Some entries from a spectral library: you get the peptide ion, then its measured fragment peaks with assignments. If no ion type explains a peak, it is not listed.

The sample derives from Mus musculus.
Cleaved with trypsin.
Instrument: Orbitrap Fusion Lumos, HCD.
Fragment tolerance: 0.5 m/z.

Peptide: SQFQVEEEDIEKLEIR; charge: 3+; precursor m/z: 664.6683
157.11 415 <y1-H2O>
216.10 999 <b2>
288.21 480 <y2>
417.27 284 <y3>
658.49 362 <y5>
701.98 423 <y11++>
751.50 579 <y12++>
815.60 274 <y13++>
888.68 391 <y14++>
1015.58 275 <y8>
1144.74 234 <y9>
1402.69 239 <y11>
Chance of being right: 0.99